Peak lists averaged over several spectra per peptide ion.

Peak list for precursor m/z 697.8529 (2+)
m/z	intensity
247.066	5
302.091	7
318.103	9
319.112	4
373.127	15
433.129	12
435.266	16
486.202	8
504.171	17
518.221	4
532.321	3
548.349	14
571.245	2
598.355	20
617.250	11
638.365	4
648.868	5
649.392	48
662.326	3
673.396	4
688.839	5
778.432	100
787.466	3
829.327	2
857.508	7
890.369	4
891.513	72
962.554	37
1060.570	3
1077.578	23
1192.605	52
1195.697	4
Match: AMDDALETLFLR - 99%
PTMs: none | Calculated monoisotopic mass: 1393.6912 Da | Intensity explained: 83% | Stretches of unproven order: F10-R12
Fragment matches:
247.066	5	?
302.091	7	internal DDA
318.103	9	b3
319.112	4	b3 iso1
373.127	15	?
433.129	12	b4
435.266	16	y3
486.202	8	?
504.171	17	b5
518.221	4	?
532.321	3	?
548.349	14	y4
571.245	2	?
598.355	20	?
617.250	11	b6
638.365	4	?
648.868	5	?
649.392	48	y5
662.326	3	y11++
673.396	4	?
688.839	5	prec-H2O++
778.432	100	y6
787.466	3	?
829.327	2	b8-H2O
857.508	7	?
890.369	4	?
891.513	72	y7
962.554	37	y8
1060.570	3	y9-NH3
1077.578	23	y9
1192.605	52	y10
1195.697	4	?

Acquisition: The specimen is from Zea mays. Ions fragmented via CID.